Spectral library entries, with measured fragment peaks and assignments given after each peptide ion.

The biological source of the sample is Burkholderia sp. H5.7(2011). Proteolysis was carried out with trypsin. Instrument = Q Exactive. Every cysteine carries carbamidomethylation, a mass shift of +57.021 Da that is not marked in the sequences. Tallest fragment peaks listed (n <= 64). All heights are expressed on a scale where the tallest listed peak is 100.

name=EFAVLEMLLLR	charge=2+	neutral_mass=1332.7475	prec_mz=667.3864
ProductMz	norm. int.	assignment
102.055	2	a(1)
120.081	19	immonium F
129.103	6
136.076	22
143.118	10	int AV-28
158.092	2	y(1)-17
171.113	2	int AV
173.129	12
175.119	23	y(1)
185.166	3	int VL-28
201.123	6
213.161	3	int VL
215.139	2	int LE-28
219.113	3	int FA
227.176	3	int LL
231.113	15
243.134	7	int LE
249.124	45	a(2)
259.108	8	b(2)-18
268.166	2
277.119	30	b(2)
288.203	10	y(2)
302.150	12
303.645	3
303.687	8
318.182	2	int FAV
330.145	24	b(3)-18
348.156	29	b(3)
374.177	3	int LEM
384.262	2	y(3)-17
401.219	14
401.287	11	y(3)
419.227	2	a(4)
419.504	2
429.212	9	b(4)-18
447.221	3	b(4)
459.220	3
487.260	3	int LEML
514.374	16	y(4)
515.371	2
542.295	2	b(5)-18
645.304	2
645.414	32	y(5)
714.907	6
744.465	2
756.440	2	y(6)-18
771.459	3
774.455	63	y(6)
776.446	2
835.978	2
887.541	100	y(7)
900.473	2
900.996	6
986.610	33	y(8)
1057.646	37	y(9)
Confidence in the match: almost certain, 99%

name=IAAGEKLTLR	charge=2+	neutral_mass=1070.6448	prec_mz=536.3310
ProductMz	norm. int.	assignment
84.045	9	immonium E-18
84.081	22	immonium K-17
86.097	100	immonium L/I
87.056	2
101.072	7	int AG-28
102.055	4	immonium E
104.054	2
110.072	17
115.087	3	int AA-28
120.081	2
129.066	4	int AG
129.102	46
130.086	2
136.076	9
143.081	2	int AA
143.117	5
147.113	12
157.134	31	a(2)
171.113	3
175.119	26	y(1)
183.149	2
185.128	48	b(2)
185.166	2
186.125	2
187.072	4	int GE
197.128	3
200.138	2
204.134	9
239.111	2
240.134	3	int EK-18
242.186	12	int KL
256.164	2	b(3)
258.144	2	int EK
267.108	7
288.204	3	y(2)
303.681	8
315.720	2	y(5)(2+)
378.221	3
389.250	11	y(3)
408.751	24	y(7)(2+)
435.264	3	y(8)-18(2+)
444.269	68	y(8)(2+)
479.787	90	y(9)(2+)
502.336	18	y(4)
630.430	26	y(5)
637.330	7
685.374	3
702.313	3
755.440	4
759.464	9
784.431	3
801.368	8
816.493	38	y(7)
887.530	60	y(8)
958.573	19	y(9)
959.561	3
Confidence in the match: almost certain, 99%

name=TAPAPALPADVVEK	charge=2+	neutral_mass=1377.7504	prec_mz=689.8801
ProductMz	norm. int.	assignment
110.072	9
120.081	9
129.103	100	y(1)-18
130.087	11	y(1)-17
136.076	9
141.102	22
143.118	7
145.098	8	a(2)
147.113	20	y(1)
157.134	7
169.097	48
173.092	8	b(2)
175.119	7
185.129	5
205.098	14
232.141	7
240.134	6	int APA
242.187	11
270.145	9	b(3)
282.181	17	int PAL
294.155	7
337.188	7	int APAP
341.182	6	b(4)
351.175	5
374.241	7
431.264	12
450.275	5	int PAPAL
464.263	6
489.280	8
518.229	5
519.796	47	y(10)(2+)
530.786	27
544.347	20
587.328	6
603.838	5	y(12)(2+)
611.346	8
615.839	10
631.316	7
659.372	7
680.371	5
680.869	6
702.352	11
757.410	59	y(7)
767.298	8
788.423	5
801.420	8
814.440	11
815.447	15
834.404	7
870.495	14	y(8)
875.448	12
880.381	6
914.478	8
932.469	68
937.407	11
941.527	8	y(9)
1031.518	6
1038.587	41	y(10)
1060.566	15
1083.628	5
1084.620	18
1109.621	5	y(11)
1118.545	5
1206.681	5	y(12)
Confidence in the match: almost certain, 98%

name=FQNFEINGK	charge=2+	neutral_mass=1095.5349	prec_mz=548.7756
ProductMz	norm. int.	assignment
84.045	4	immonium E-18
84.081	8	immonium K-17
86.097	23	immonium L/I
87.056	2	immonium N
101.071	3	immonium Q
102.055	1	immonium E
110.072	5
120.081	100	immonium F
127.086	1
129.102	11	y(1)-18
130.086	2	y(1)-17
131.049	1
136.076	6
141.102	1
147.113	5	y(1)
165.102	35
169.097	1
173.093	2
175.119	5
185.165	1
186.090	2
186.125	2	y(2)-18
197.128	1
201.123	1
204.134	8	y(2)
207.880	4
228.134	1	int IN
234.123	2	int NF-28
242.082	5
244.165	2
248.137	2	a(2)
256.128	1
259.108	10	b(2)-17
262.118	7	int NF
276.134	21	b(2)
277.118	1	int FE
283.138	2
301.151	5	y(3)-17
303.655	1
303.689	1
318.177	19	y(3)
373.153	5	b(3)-17
390.177	4	b(3)
391.160	10	int NFE
414.234	2	y(4)-17
431.259	13	y(4)
466.233	9	y(8)-18(2+)
502.198	2
504.244	3	int NFEI
531.255	2
542.290	2	y(5)-18
560.307	9	y(5)
648.390	1
699.397	1
707.370	10	y(6)
708.387	2
782.412	1
803.396	1	y(7)-18
804.387	6	y(7)-17
821.415	25	y(7)
932.452	8	y(8)-17
949.478	1	y(8)
1121.941	1
Confidence in the match: almost certain, 99%